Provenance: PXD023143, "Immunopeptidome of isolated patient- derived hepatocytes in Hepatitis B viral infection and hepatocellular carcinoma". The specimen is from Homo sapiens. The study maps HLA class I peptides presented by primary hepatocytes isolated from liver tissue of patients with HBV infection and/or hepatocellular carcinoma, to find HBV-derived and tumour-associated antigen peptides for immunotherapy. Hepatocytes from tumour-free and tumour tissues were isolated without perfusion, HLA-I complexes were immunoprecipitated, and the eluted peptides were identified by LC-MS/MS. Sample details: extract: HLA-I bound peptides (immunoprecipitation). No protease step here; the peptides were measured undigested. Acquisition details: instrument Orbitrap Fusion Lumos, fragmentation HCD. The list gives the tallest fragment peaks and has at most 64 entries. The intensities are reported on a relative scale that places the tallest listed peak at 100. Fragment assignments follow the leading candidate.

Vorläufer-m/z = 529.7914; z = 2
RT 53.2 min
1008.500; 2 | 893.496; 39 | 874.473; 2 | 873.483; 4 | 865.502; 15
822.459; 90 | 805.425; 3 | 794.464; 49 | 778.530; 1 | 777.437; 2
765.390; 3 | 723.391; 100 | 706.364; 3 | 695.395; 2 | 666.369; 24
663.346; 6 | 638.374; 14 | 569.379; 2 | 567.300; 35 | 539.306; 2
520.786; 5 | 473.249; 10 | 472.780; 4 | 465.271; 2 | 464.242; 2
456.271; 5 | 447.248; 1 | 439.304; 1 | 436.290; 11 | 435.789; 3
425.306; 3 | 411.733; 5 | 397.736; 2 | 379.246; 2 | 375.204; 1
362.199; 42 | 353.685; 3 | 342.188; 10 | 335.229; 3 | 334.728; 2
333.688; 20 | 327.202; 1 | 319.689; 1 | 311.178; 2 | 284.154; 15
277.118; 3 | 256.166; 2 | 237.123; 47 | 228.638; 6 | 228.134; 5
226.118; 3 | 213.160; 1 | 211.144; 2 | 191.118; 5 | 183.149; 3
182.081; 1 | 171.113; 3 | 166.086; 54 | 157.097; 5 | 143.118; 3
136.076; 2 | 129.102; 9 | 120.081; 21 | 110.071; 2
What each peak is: 166.09 y(1)+ | 237.12 y(2)+ | 342.19 b(3)+ | 567.30 b(5)+ | 284.15 b(5)++ | 666.37 b(6)+ | 333.69 b(6)++ | 723.39 b(7)+ | 362.20 b(7)++ | 822.46 b(8)+ | 411.73 b(8)++ | 893.50 b(9)+ | 447.25 b(9)++ | 375.20 y(4)-H2O+ | 706.36 b(7)-NH3+ | 353.69 b(7)-NH3++ | 805.43 b(8)-NH3+ | 539.31 a(5)+ | 638.37 a(6)+ | 695.40 a(7)+ | 794.46 a(8)+ | 865.50 a(9)+ | 520.79 precursor-H2O++ | 129.10 internal VG-CO | 143.12 internal VA-CO | 157.10 internal VG | 171.11 internal VA | 226.12 internal PQ | 228.13 internal QV | 256.17 internal VGV | 327.20 internal VGVA | 120.08 immonium F
Shortlist: {"RANPQVGVAF": "99%"}
Modified residues: none | Calculated monoisotopic mass: 1057.5669 Da | Precursor mass error: +1.3 ppm | Intensity explained: 86% | Bond coverage: 6 of 9 | Protein's organism: Homo sapiens | Order not shown by the fragments: R1-N3, P4-Q5